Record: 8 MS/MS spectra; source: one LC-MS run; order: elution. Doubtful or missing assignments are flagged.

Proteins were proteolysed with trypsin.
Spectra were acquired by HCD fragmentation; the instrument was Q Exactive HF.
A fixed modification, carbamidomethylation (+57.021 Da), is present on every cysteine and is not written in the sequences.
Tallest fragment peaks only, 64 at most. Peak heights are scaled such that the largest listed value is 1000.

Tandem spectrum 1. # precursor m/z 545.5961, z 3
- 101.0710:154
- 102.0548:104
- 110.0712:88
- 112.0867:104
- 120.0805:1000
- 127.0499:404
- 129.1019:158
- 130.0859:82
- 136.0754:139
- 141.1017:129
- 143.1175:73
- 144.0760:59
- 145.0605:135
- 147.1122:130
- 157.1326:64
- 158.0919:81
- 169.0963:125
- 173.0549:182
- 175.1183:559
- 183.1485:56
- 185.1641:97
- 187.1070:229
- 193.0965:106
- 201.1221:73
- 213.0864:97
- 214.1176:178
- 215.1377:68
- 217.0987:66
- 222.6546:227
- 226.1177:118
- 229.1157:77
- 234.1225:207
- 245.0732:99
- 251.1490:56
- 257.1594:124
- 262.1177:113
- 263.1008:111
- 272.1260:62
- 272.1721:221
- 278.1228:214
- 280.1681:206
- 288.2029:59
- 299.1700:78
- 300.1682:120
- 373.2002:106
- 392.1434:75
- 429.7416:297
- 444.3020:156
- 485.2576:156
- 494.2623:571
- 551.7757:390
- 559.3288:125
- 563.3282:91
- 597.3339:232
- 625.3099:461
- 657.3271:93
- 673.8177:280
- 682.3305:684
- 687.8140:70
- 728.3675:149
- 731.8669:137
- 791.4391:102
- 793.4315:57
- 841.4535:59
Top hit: GDVNFDELADDLRR, 99%
Chemical formula: C68H107N21O26
Precursor mass error: -1.9 ppm
Explained intensity: 64%
Precursor neutral mass: 1633.766 Da
Order not shown by the fragments: G1-D2, A9-D10, L12-R13
Ion assignments:
| m/z | ion |
|---|---|
| 102.0548 | Imm-E |
| 112.0867 | Imm-R-17 |
| 120.0805 | Imm-F |
| 145.0605 | a2 |
| 158.0919 | y1-17 |
| 173.0549 | b2 |
| 175.1183 | y1 |
| 201.1221 | int DL-28 |
| 214.1176 | int VN |
| 222.6546 | y3^2 |
| 229.1157 | int DL |
| 234.1225 | int NF-28 |
| 262.1177 | int NF |
| 263.1008 | int FD |
| 272.1260 | b3 |
| 280.1681 | y4^2 |
| 373.2002 | y6^2 |
| 392.1434 | int FDE |
| 429.7416 | y7^2 |
| 444.3020 | y3 |
| 485.2576 | y8-18^2 |
| 494.2623 | y8^2 |
| 551.7757 | y9^2 |
| 559.3288 | y4 |
| 625.3099 | y10^2 |
| 657.3271 | y5-17 |
| 673.8177 | y11-17^2 |
| 682.3305 | y11^2 |
| 728.3675 | y6-17 |
| 731.8669 | y12^2 |
| 841.4535 | y7-17 |

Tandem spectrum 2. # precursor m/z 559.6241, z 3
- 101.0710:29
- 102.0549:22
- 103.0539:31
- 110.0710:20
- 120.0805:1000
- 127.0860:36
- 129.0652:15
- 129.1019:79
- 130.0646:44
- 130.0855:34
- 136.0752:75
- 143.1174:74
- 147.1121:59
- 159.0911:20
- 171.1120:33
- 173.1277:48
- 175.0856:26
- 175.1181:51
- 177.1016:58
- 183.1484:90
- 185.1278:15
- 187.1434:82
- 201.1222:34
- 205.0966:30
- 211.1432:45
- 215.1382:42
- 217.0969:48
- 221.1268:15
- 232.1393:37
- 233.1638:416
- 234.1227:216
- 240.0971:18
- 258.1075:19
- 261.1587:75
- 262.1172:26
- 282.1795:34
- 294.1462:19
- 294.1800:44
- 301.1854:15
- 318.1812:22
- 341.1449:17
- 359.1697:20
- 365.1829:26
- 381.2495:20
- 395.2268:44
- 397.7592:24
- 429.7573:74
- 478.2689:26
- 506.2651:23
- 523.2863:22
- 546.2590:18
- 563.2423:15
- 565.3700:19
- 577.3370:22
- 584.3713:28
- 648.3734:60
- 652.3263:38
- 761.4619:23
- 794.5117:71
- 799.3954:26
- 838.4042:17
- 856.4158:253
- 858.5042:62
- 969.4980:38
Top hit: TLVAVLENYQQADGR, 60%
Precursor neutral mass: 1675.850 Da
Ion assignments:
| m/z | ion |
|---|---|
| 101.0710 | Imm-Q |
| 102.0549 | Imm-E |
| 136.0752 | Imm-Y |
| 175.1181 | y1 |
| 187.1434 | a2 |
| 215.1382 | b2 |
| 232.1393 | y2 |
| 546.2590 | y5 |

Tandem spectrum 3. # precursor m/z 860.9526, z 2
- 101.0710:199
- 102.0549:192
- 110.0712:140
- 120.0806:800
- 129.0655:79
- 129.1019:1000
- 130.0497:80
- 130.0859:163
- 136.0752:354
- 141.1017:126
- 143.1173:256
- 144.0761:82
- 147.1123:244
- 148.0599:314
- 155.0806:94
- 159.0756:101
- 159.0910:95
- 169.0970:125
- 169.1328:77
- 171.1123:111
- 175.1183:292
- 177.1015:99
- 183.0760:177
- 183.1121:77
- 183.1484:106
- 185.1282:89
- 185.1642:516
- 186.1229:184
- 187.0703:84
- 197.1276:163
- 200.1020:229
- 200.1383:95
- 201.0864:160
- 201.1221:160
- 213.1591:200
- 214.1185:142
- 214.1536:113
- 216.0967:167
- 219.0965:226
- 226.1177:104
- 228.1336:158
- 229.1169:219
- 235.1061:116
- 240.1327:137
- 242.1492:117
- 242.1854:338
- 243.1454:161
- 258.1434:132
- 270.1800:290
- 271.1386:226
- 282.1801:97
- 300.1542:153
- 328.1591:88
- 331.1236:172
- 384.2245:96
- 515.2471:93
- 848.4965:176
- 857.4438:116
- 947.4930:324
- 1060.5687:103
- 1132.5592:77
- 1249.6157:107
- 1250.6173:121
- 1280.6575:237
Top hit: AQAGIGYLPQEASIFR, 90%
Chemical formula: C78H121N21O23
Precursor mass error: -2.2 ppm
Explained intensity: 31%
Precursor neutral mass: 1719.891 Da
Order not shown by the fragments: A1-Q2, G6-Y7, P9-F15
Ion assignments:
| m/z | ion |
|---|---|
| 101.0710 | Imm-Q |
| 102.0549 | Imm-E |
| 120.0806 | Imm-F |
| 136.0752 | Imm-Y |
| 175.1183 | y1 |
| 183.0760 | b2-17 |
| 200.1020 | b2 |
| 228.1336 | int GIG |
| 242.1492 | int AGI |
| 243.1454 | a3 |
| 271.1386 | b3 |
| 328.1591 | b4 |
| 947.4930 | y8 |
| 1060.5687 | y9 |
| 1280.6575 | y11 |

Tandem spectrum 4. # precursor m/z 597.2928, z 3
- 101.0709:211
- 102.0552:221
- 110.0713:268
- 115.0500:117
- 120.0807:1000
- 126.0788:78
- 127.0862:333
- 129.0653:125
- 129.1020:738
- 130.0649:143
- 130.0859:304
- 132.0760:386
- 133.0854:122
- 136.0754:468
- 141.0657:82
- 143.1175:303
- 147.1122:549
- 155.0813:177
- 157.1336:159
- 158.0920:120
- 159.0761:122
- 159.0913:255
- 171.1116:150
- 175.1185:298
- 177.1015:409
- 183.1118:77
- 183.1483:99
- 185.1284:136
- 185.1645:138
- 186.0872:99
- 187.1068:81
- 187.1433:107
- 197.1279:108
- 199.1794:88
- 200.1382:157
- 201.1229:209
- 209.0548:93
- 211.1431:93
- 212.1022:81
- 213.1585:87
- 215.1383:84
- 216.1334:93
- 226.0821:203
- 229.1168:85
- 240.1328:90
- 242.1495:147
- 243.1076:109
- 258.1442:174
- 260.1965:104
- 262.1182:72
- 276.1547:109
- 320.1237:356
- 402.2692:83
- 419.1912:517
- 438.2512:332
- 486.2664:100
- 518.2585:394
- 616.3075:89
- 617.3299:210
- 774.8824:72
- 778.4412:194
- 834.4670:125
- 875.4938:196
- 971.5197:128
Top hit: NQGEGFWHALNFLEK, 90%
Chemical formula: C83H116N22O23
Precursor mass error: -1.0 ppm
Explained intensity: 36%
Precursor neutral mass: 1788.857 Da
Order not shown by the fragments: N1-Q2, G3-W7, A9-L13
Ion assignments:
| m/z | ion |
|---|---|
| 101.0709 | Imm-Q |
| 102.0552 | Imm-E |
| 110.0713 | Imm-H |
| 120.0807 | Imm-F |
| 129.1020 | y1-18 |
| 130.0649 | y2-17^2 |
| 130.0859 | y1-17 |
| 147.1122 | y1 |
| 159.0913 | Imm-W |
| 226.0821 | b2-17 |
| 243.1076 | b2 |
| 258.1442 | y2-18 |
| 276.1547 | y2 |
| 486.2664 | y8^2 |
| 834.4670 | y7 |
| 971.5197 | y8 |

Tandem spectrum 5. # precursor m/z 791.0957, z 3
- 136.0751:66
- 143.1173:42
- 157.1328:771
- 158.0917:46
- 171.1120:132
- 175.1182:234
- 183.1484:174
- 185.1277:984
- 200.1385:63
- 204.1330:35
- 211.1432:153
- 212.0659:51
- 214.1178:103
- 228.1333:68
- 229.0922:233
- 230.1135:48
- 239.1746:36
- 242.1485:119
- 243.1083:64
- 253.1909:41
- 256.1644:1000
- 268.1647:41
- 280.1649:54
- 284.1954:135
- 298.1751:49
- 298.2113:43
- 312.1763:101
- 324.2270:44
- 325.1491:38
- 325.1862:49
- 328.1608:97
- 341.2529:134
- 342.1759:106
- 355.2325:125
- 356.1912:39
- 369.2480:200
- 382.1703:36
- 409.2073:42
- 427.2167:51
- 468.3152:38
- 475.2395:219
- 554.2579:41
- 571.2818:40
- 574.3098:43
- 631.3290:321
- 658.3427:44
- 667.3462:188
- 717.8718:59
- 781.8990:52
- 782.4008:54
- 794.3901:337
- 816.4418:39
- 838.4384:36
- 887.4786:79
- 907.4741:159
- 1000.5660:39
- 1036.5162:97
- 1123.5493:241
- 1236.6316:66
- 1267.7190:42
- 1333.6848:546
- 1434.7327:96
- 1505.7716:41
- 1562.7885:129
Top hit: AIALVNNLGATPLSELYGVYHR, 99%
Chemical formula: C108H171N29O31
Precursor mass error: -1.8 ppm
Explained intensity: 87%
Precursor neutral mass: 2370.265 Da
Order not shown by the fragments: A1-I2
Ion assignments:
| m/z | ion |
|---|---|
| 136.0751 | Imm-Y |
| 157.1328 | a2 |
| 158.0917 | y1-17 |
| 175.1182 | y1 |
| 183.1484 | int PL-28 |
| 185.1277 | b2 |
| 200.1385 | int NL-28 |
| 211.1432 | int PL |
| 214.1178 | int VN |
| 228.1333 | int NL |
| 229.0922 | int NN |
| 230.1135 | int GAT |
| 256.1644 | b3 |
| 280.1649 | int PLS-18 |
| 284.1954 | int ALV |
| 298.1751 | int PLS |
| 298.2113 | int IAL |
| 312.1763 | y2 |
| 328.1608 | int VNN |
| 341.2529 | a4 |
| 342.1759 | int NNL |
| 356.1912 | int NLGA |
| 369.2480 | b4 |
| 427.2167 | int PLSE |
| 468.3152 | b5 |
| 475.2395 | y3 |
| 574.3098 | y4 |
| 631.3290 | y5 |
| 658.3427 | y11-18^2 |
| 667.3462 | y11^2 |
| 717.8718 | y12^2 |
| 781.8990 | y14^2 |
| 782.4008 | y14^2+i |
| 794.3901 | y6 |
| 838.4384 | y15^2 |
| 907.4741 | y7 |
| 1036.5162 | y8 |
| 1123.5493 | y9 |
| 1236.6316 | y10 |
| 1333.6848 | y11 |
| 1434.7327 | y12 |
| 1505.7716 | y13 |
| 1562.7885 | y14 |
Probable co-eluting peptide: VAAAGPLLAAELDALGK/2 at m/z 790.46, with b2 171.1120, y2 204.1330, b3 242.1485, y8 816.4418, y9 887.4786, y10 1000.5660, y13 1267.7190

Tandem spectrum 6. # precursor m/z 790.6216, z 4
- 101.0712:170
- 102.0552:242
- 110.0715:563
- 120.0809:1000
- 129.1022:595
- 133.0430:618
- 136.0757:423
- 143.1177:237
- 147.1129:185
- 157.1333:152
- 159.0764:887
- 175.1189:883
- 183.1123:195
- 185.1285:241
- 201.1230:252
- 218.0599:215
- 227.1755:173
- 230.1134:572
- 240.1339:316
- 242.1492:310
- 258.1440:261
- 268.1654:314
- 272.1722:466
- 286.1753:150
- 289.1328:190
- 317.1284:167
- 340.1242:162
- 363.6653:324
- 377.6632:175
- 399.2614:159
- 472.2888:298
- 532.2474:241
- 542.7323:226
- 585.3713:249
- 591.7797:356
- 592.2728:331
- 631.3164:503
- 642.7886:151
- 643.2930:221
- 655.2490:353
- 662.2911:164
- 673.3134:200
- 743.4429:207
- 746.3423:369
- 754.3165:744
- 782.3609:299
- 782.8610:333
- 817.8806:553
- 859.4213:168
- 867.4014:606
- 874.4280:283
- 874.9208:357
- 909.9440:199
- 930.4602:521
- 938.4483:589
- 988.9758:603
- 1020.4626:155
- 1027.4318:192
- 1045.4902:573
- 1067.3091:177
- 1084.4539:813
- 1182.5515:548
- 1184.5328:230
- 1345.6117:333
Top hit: DSHPM(+15.99)AVLCGVTGALAAFYHDALDVNNER, 99%
Chemical formula: C135H207N39O45S2
Precursor mass error: +0.7 ppm
Explained intensity: 79%
Precursor neutral mass: 3158.457 Da
Order not shown by the fragments: D1-H3, P4-A6, A17-F18, N26-E28
Ion assignments:
| m/z | ion |
|---|---|
| 102.0552 | Imm-E |
| 110.0715 | Imm-H |
| 120.0809 | Imm-F |
| 133.0430 | Imm-C(cam) |
| 136.0757 | Imm-Y |
| 157.1333 | int AL-28 |
| 159.0764 | int TG |
| 175.1189 | y1 |
| 183.1123 | int VT-18 |
| 185.1285 | int AL |
| 201.1230 | int VT |
| 218.0599 | int CG |
| 230.1134 | int TGA |
| 240.1339 | int GVT-18 |
| 242.1492 | int GAL |
| 258.1440 | int GVT |
| 317.1284 | int CGV |
| 340.1242 | b3 |
| 377.6632 | b7^2 |
| 532.2474 | y4 |
| 542.7323 | b10^2 |
| 591.7797 | y10^2 |
| 631.3164 | y5 |
| 642.7886 | b12^2 |
| 643.2930 | b12^2+i |
| 655.2490 | b6 |
| 662.2911 | b13-18^2 |
| 673.3134 | y11^2 |
| 746.3423 | y6 |
| 754.3165 | b7 |
| 782.3609 | y13^2 |
| 782.8610 | y13^2+i |
| 817.8806 | y14^2 |
| 859.4213 | y7 |
| 867.4014 | b8 |
| 874.4280 | y15^2 |
| 909.9440 | y16^2 |
| 930.4602 | y8 |
| 938.4483 | y17^2 |
| 988.9758 | y18^2 |
| 1020.4626 | b10-64 |
| 1027.4318 | b9 |
| 1045.4902 | y9 |
| 1084.4539 | b10 |
| 1182.5515 | y10 |
| 1345.6117 | y11 |
Probable co-eluting peptide: ATLLLLGM(+15.99)GLDEFSM(+15.99)SAISIPR/3 at m/z 789.75, with y2 272.1722, b3 286.1753, b4 399.2614, y4 472.2888, y5 585.3713, y7 743.4429

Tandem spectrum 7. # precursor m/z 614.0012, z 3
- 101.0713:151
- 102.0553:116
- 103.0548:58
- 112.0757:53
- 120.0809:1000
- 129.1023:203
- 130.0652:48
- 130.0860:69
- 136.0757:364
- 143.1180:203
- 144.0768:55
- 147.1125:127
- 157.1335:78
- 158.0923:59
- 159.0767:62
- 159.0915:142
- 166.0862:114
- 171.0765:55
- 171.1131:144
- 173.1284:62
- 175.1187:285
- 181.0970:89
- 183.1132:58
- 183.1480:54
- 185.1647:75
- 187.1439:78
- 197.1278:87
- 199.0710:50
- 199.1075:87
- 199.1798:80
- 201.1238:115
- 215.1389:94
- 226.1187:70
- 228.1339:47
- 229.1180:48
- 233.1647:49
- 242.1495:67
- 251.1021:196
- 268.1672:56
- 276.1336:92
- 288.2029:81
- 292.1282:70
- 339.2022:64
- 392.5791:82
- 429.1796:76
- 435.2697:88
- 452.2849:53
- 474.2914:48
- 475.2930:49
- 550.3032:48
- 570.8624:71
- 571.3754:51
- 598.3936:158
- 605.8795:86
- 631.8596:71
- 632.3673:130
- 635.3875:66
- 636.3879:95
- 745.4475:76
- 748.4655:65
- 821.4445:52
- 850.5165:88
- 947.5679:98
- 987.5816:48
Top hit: ESFTLFQELLESIKR, 90%
Chemical formula: C84H134N20O26
Precursor mass error: +2.1 ppm
Explained intensity: 29%
Precursor neutral mass: 1838.982 Da
Order not shown by the fragments: E1-L5, F6-Q7, E8-L9, E11-K14
Ion assignments:
| m/z | ion |
|---|---|
| 101.0713 | Imm-Q |
| 102.0553 | a1 |
| 120.0809 | Imm-F |
| 158.0923 | y1-17 |
| 175.1187 | y1 |
| 199.0710 | b2-18 |
| 631.8596 | y10^2 |
| 632.3673 | y5 |
| 745.4475 | y6 |
| 987.5816 | y8 |

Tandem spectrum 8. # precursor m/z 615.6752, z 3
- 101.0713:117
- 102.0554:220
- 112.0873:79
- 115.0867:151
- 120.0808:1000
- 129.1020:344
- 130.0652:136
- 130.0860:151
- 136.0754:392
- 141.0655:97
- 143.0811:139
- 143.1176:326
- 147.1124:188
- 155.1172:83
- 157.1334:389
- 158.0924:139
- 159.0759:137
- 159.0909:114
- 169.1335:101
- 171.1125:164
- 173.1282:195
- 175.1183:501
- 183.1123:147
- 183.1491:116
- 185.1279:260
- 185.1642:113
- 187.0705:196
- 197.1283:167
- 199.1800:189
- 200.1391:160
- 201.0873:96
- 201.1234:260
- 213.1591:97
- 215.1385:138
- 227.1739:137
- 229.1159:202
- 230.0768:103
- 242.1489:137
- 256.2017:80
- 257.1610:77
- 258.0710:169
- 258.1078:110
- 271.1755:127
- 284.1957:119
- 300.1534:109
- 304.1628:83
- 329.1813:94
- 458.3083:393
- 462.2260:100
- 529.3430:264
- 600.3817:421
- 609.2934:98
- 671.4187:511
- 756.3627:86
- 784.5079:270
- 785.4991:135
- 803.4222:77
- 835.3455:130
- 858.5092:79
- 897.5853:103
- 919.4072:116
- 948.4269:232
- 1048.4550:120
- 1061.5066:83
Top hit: LDAGEYDAIILAAAGLIR, 99%
Chemical formula: C83H137N21O26
Precursor mass error: -0.3 ppm
Explained intensity: 40%
Precursor neutral mass: 1844.004 Da
Order not shown by the fragments: L1-D2, G4-A8, G15-I17
Ion assignments:
| m/z | ion |
|---|---|
| 102.0554 | Imm-E |
| 112.0873 | Imm-R-17 |
| 136.0754 | Imm-Y |
| 158.0924 | y1-17 |
| 175.1183 | y1 |
| 201.1234 | a2 |
| 229.1159 | b2 |
| 242.1489 | int AGL |
| 271.1755 | y2-17 |
| 284.1957 | int GLI |
| 300.1534 | b3 |
| 458.3083 | y4 |
| 529.3430 | y5 |
| 600.3817 | y6 |
| 671.4187 | y7 |
| 784.5079 | y8 |
| 835.3455 | b8 |
| 897.5853 | y9 |
| 948.4269 | b9 |
| 1061.5066 | b10 |
Probable co-eluting peptide: DAAETLFNNLFFSAER/3 at m/z 615.63, with b2 187.0705, b3 258.1078, y2 304.1628, y4 462.2260, y5 609.2934, y6 756.3627